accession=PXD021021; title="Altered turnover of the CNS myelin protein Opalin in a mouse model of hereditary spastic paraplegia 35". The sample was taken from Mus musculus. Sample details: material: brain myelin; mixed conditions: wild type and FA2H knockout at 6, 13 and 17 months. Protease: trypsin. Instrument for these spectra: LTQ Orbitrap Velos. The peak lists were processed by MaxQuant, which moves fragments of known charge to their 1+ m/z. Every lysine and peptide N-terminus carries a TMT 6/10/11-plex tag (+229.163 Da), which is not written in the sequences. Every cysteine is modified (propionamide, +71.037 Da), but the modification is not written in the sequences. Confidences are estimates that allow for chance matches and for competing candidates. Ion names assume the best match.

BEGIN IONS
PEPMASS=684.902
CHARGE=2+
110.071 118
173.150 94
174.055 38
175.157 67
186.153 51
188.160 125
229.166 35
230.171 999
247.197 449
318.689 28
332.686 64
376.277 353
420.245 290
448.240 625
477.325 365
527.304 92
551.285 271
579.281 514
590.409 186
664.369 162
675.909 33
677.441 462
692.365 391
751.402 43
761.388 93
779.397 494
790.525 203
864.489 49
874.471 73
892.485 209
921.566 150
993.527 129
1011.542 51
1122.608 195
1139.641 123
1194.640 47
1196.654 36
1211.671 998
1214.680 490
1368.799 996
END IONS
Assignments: cleaved tag (230.171), y1 (376.277), a1 (420.245), b1 (448.240), y2 (477.325), a2 (551.285), b2 (579.281), y3 (590.409), a3 (664.369), y4 (677.441), b3 (692.365), a4 (751.402), b4-H2O (761.388), b4 (779.397), y5 (790.525), a5 (864.489), b5-H2O (874.471), b5 (892.485), y6 (921.566), b6 (993.527), prec (1368.799)
What it could be: {"W[+31.9898]MLSLTK": "90%"}
Modifications: dioxidation on W1; Theoretical neutral mass: 1367.7889 Da; Share of listed intensity explained: 69%; Backbone bonds with an ion: 6 of 6; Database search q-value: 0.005; Organism: Mus musculus